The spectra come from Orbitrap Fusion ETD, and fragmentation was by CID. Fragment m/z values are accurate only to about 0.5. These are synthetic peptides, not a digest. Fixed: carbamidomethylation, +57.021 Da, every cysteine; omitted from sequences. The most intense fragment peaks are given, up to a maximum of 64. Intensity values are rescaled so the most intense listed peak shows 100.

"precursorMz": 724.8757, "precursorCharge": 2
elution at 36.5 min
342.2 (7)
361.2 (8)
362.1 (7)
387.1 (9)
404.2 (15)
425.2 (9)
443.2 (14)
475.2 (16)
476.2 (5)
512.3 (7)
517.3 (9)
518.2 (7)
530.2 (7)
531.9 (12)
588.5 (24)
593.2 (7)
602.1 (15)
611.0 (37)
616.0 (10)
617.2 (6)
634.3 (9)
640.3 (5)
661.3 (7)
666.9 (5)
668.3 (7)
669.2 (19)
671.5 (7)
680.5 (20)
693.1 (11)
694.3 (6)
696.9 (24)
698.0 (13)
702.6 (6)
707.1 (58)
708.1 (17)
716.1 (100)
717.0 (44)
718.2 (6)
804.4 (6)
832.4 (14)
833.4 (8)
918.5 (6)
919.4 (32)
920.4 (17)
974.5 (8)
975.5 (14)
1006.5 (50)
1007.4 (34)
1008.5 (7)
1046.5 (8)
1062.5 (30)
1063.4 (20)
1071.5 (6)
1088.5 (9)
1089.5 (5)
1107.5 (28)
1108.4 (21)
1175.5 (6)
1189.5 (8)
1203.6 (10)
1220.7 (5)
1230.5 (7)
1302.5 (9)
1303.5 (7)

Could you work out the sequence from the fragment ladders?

The precursor has m/z 724.8757 and charge 2+, which gives a neutral mass of 1447.737 Da.

y series, C-terminal residue first, counted from water plus a proton (19.018):
y? 361.2: +342.2 = tentatively R + W, order unknown
y? 475.2: +114.0 = N
y? 588.5: +113.3 = L/I
y? 832.4: +243.9 = tentatively D + E, or F + P, or L/I + M, or M(+15.99) + P, order unknown
y? 919.4: +87.0 = S
y? 1006.5: +87.1 = S
y? 1107.5: +101.0 = T
y? 1220.7: +113.2 = L/I
What remains between the final y ion and the whole peptide (MH+)? 228.0 = tentatively D + L/I, or E + V, or M + P, or N + N, order unknown

From a start of one proton (1.007), the b ions read from the N-terminal end:
b? 342.2: +341.2 = a stretch that the mass alone does not identify
b? 443.2: +101.0 = T
b? 530.2: +87.0 = S
b? 617.2: +87.0 = S
b? 974.5: +357.3 = a stretch that the mass alone does not identify
b? 1088.5: +114.0 = N
b? 1189.5: +101.0 = T
b? 1302.5: +113.0 = L/I
From the final b ion to the full peptide (MH+, water subtracted): 128.2 = K/Q

Putting the steps together: {228.0}LTSS{243.9}LNTL(K/Q). This is not a full sequence. I and L are not distinguished.

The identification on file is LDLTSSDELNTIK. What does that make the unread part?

Gap 228.0 -> LD (228.111)
Gap 243.9 -> DE (244.070)
Total: 1447.741 Da calculated, 1447.737 Da from the precursor.

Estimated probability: 99%
Matched peaks:
342.2 → b3
361.2 → y3
425.2 → b4-H2O
443.2 → b4
475.2 → y4
476.2 → y4 isotope
512.3 → b5-H2O
530.2 → b5
588.5 → y5
611.0 → y11++
617.2 → b6
668.3 → y12++
716.1 → prec-H2O++
832.4 → y7
919.4 → y8
920.4 → y8 isotope
974.5 → b9
1006.5 → y9
1007.4 → y9 isotope
1071.5 → b10-NH3
1088.5 → b10
1107.5 → y10
1108.4 → y10 isotope
1189.5 → b11
1203.6 → y11-NH3
1220.7 → y11
1302.5 → b12
1303.5 → b12 isotope